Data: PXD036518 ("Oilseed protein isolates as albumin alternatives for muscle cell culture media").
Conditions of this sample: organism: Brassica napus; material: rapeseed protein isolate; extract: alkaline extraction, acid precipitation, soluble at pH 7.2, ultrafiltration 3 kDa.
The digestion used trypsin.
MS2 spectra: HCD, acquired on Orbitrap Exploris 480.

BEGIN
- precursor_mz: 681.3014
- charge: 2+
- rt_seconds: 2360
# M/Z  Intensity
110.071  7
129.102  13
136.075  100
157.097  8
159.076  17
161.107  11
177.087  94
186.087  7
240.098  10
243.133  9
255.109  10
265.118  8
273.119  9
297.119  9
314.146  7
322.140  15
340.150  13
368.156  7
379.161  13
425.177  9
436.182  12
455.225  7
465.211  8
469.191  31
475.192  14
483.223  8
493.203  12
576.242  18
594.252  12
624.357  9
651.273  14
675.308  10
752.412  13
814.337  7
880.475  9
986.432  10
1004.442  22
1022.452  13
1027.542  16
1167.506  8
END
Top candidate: VGGGTTGYGTGGGYTG
Estimated probability: 0.60
Also possible: none in contention
Precursor neutral mass: 1360.588 Da
Explained peaks: 136.075 is imm(Y), 177.087 is y2, 1004.442 is b13-18, 159.076 is y2-18, 322.140 is y3-18, 651.273 is y8-18, 340.150 is y3, 1022.452 is b13, 379.161 is y4-18, 129.102 is a2, 594.252 is y7-18, 436.182 is y5-18, 493.203 is y6-18, 675.308 is b8-18, 273.119 is GGGT internal, 265.118 is YT internal, 157.097 is b2, 1167.506 is b14-18, 455.225 is b6-18, 814.337 is y9-18